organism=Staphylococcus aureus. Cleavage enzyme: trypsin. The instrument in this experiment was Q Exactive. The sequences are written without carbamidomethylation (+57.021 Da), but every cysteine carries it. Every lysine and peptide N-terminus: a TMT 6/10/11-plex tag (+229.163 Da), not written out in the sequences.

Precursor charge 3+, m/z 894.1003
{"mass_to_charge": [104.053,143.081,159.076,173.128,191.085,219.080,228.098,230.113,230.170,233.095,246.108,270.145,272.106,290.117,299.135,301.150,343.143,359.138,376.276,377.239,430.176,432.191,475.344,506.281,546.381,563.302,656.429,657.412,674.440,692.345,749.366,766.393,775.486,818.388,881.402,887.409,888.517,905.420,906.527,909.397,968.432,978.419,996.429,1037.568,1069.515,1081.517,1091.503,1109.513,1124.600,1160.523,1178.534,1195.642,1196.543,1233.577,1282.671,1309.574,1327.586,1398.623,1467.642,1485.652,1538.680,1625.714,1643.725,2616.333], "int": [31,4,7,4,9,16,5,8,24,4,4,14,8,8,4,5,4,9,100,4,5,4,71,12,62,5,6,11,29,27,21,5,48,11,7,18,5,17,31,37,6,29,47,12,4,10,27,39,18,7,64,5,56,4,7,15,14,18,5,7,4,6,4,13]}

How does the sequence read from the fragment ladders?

For the precursor at m/z 894.1003 in charge state 3+, the neutral mass is 2679.279 Da.

Starting from water plus a proton (19.018), the y series reads from the C-terminus:
y1 376.276: +357.258 = K(+229.16)
y2 475.344: +99.068 = V
y3 546.381: +71.037 = A
y4 674.440: +128.059 = Q
y5 775.486: +101.046 = T
y6 906.527: +131.041 = M
y7 1037.568: +131.041 = M
y8 1124.600: +87.032 = S
y9 1195.642: +71.042 = A
y10 1282.671: +87.029 = S
What is left from the last y ion to MH+: 1397.62 = a gap that this step does not resolve

b series, N-terminal end first, starting from the mass of a proton (1.007):
b1 377.239: +376.232 = F with the terminal +229.16
b2 506.281: +129.042 = E
b3 563.302: +57.021 = G
b4 692.345: +129.043 = E
b5 749.366: +57.021 = G
b6 909.397: +160.031 = C(+57.02)
b7 996.429: +87.032 = S
b8 1109.513: +113.084 = L/I
b9 1196.543: +87.030 = S
b10 1327.586: +131.043 = M
b11 1398.623: +71.037 = A
b12 1485.652: +87.029 = S
b14 1643.725: +158.073 = a gap that could be A + S, or G + T

The peptide that matches is FEGEGCSISMASASMMTQAVK, with a calculated mass of 2679.278 Da. The ladders do not distinguish L from I.

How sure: 0.99
Matched peaks: 104.053: M immonium, 159.076: internal-AS, 191.085: internal-SM-28, 219.080: internal-SM, 228.098: internal-SAS-18, 230.113: internal-TQ, 230.170: whole tag, 233.095: internal-MT, 246.108: internal-SAS, 272.106: internal-SMA-18, 290.117: internal-SMA, 301.150: internal-TQA, 376.276: y1, 377.239: b1, 432.191: internal-MTQA, 475.344: y2, 506.281: b2, 546.381: y3, 563.302: b3, 656.429: y4-18, 657.412: y4-17, 674.440: y4, 692.345: b4, 749.366: b5, 775.486: y5, 881.402: a6, 888.517: y6-18, 906.527: y6, 909.397: b6, 968.432: a7, 978.419: b7-18, 996.429: b7, 1037.568: y7, 1081.517: a8, 1091.503: b8-18, 1109.513: b8, 1124.600: y8, 1178.534: b9-18, 1195.642: y9, 1196.543: b9, 1282.671: y10, 1309.574: b10-18, 1327.586: b10, 1398.623: b11, 1467.642: b12-18, 1485.652: b12, 1538.680: b13-18, 1625.714: b14-18, 1643.725: b14